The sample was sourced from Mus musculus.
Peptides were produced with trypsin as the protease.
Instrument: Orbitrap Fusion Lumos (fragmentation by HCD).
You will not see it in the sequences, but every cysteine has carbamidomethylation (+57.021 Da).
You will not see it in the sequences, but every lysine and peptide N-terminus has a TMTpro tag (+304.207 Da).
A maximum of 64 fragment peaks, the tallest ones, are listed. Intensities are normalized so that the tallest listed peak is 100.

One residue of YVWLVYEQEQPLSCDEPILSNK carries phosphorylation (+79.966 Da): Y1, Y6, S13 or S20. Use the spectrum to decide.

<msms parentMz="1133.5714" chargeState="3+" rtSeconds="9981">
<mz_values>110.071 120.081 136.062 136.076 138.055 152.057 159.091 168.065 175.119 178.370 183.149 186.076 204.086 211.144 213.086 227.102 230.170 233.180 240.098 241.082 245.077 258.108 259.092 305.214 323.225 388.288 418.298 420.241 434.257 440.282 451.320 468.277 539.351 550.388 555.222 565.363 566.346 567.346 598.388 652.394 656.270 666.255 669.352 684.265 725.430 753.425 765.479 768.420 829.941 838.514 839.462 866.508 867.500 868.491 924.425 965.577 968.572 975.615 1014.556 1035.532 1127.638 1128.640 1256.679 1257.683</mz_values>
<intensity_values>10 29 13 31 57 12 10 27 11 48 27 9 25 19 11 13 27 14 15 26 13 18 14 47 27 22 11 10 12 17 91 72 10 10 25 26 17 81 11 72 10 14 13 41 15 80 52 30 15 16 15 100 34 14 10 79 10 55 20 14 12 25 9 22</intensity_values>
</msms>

The ion evidence from b6 at 1128.640 and b7 at 1257.683 matches a modified S13 and not a modification on Y6. The signal assigned to y3 at 652.394, y4 at 765.479 and y6 at 975.615 is compatible with S13 and not with S20. Agreement with b2 at 567.346, b3 at 753.425 and b4 at 866.508 is found for S13 but not for Y1. Modified at S13: YVWLVYEQEQPLS[Phospho]CDEPILSNK.

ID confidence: 0.99
Annotated peaks: 451.32: y1, 565.36: y2, 652.39: y3, 765.48: y4, 975.62: y6, 468.28: b1, 567.35: b2, 753.43: b3, 866.51: b4, 965.58: b5, 1128.64: b6, 1257.68: b7, 829.94: y12-H3PO4++, 440.28: a1, 539.35: a2, 725.43: a3, 838.51: a4, 183.15: int(PL-CO), 211.14: int(PL), 227.10: int(EP), 240.10: int(EQ-H2O), 245.08: int(DE), 258.11: int(EQ), 136.08: Imm-Y, 159.09: Imm-W, 305.21: cleaved tag